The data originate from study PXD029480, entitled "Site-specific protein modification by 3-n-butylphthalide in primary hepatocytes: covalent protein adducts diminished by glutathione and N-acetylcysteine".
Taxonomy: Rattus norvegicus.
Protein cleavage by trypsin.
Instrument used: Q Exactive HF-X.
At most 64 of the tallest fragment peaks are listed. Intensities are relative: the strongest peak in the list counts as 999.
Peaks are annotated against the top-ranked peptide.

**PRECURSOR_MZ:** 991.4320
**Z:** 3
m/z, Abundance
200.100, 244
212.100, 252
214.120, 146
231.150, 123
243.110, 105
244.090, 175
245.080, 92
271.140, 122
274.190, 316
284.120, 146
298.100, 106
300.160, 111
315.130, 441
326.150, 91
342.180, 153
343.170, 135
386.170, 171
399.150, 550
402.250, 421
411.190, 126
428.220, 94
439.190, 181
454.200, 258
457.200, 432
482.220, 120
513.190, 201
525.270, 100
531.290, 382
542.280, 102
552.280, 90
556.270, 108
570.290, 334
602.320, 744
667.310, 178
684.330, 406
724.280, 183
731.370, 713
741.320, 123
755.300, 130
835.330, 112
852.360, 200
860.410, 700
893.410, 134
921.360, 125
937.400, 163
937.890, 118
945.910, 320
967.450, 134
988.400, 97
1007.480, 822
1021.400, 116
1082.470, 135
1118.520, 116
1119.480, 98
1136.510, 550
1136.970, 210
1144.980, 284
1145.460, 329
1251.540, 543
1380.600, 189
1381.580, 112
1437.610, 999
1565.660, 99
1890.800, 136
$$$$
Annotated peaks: 274.190 [y2], 402.250 [y3], 531.290 [y4], 602.320 [y5], 731.370 [y6], 860.410 [y7], 1007.480 [y8], 1136.510 [y9], 1251.540 [y10], 1380.600 [y11], 1437.610 [y12], 1565.660 [y13], 1890.800 [y16], 945.910 [y16++], 1144.980 [y20++], 214.120 [b3], 342.180 [b4], 457.200 [b5], 570.290 [b6], 684.330 [b7], 967.450 [b10], 1082.470 [b11], 1118.520 [y9-H2O], 1119.480 [y9-NH3], 937.400 [y16-NH3++], 439.190 [b5-H2O], 552.280 [b6-H2O], 667.310 [b7-NH3], 243.110 [internal NQ], 271.140 [internal AAQ], 315.130 [internal AQD], 386.170 [internal AAQD], 399.150 [internal PADD]
Peptide candidates:
1. AAAQDINPADDPNNQGEDEFEEAEQVR [99%]
Elemental formula: C121H182N36O52
Calculated monoisotopic mass: 2971.2704 Da
Intensity explained: 71%
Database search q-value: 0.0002
Measured neutral mass: 2971.274 Da
Stretches of unproven order: P8-D10, P12-N14, V26-R27